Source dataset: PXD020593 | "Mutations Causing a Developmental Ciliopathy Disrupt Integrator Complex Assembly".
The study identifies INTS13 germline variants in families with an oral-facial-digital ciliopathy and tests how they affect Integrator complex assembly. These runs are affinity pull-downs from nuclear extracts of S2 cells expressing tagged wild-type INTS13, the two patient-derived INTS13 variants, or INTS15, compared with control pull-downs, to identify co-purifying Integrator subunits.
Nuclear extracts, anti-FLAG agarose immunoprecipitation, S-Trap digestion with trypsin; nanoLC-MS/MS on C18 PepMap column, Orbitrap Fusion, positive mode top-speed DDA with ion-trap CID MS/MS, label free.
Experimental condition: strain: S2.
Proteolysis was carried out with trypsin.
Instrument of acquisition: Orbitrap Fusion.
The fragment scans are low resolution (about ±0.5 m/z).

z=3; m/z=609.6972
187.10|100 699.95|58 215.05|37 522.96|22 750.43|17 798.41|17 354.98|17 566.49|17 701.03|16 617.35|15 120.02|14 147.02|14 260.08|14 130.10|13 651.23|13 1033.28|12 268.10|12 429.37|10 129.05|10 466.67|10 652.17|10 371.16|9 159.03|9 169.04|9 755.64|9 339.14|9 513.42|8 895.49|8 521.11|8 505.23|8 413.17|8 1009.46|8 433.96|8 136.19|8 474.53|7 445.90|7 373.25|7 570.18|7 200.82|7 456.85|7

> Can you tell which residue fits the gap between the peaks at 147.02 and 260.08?
Delta = 113.06; match: leucine or isoleucine (L/I) (residue mass 113.08).

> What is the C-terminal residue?
K, lysine.

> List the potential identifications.
- DVITPGLVHLVFYLLK, secure, 99%

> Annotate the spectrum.
187.10 = a2 | 699.95 = y12++ | 215.05 = b2 | 750.43 = y13++ | 566.49 = y9++ | 120.02 = F immonium | 147.02 = y1 | 260.08 = y2 | 130.10 = y1-NH3 | 651.23 = y11++ | 429.37 = b4 | 129.05 = y1-H2O | 466.67 = b9++ | 895.49 = y7 | 136.19 = Y immonium | 373.25 = y3

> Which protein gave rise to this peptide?
Fanconi anemia group I protein homolog (Fanci, A1Z7L1, Drosophila melanogaster), residues 380 to 395; the same sequence is also encoded elsewhere (other genes: 1).

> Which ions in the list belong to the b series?
b2, b4 and b9.